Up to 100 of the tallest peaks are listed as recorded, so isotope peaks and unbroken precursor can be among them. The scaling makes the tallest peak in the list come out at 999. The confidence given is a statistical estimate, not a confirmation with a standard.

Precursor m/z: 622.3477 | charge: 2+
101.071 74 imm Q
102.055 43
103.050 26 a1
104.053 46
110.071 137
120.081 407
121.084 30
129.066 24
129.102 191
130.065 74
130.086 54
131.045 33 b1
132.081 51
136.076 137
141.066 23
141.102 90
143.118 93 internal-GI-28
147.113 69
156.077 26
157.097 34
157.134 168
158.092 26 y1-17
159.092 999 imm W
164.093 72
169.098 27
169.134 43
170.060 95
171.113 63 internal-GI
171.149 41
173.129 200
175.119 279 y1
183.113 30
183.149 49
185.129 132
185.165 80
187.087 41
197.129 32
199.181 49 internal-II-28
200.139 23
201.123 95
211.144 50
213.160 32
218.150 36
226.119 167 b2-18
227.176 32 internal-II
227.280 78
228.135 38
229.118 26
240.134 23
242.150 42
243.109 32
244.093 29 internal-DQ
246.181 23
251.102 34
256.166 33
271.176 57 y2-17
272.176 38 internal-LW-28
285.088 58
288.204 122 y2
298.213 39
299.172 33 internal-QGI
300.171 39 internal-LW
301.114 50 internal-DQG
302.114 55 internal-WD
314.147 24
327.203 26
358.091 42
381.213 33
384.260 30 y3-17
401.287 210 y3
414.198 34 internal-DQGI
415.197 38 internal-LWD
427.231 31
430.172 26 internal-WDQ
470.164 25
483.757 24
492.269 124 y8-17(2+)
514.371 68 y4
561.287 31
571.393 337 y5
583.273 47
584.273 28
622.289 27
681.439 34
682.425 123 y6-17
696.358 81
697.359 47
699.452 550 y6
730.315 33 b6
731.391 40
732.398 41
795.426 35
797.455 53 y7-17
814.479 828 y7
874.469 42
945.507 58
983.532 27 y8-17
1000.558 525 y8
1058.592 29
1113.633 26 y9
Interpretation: [Carbamyl]-SLWDQGIILR
Match probability: 90%
Elemental formula: C56H90N16O16 | Calculated monoisotopic mass: 1242.6721 Da | Precursor mass error: +7.1 ppm | Explained intensity: 58% | Neutral mass: 1242.681 Da

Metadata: enzyme=trypsin. Peptides were fragmented with HCD.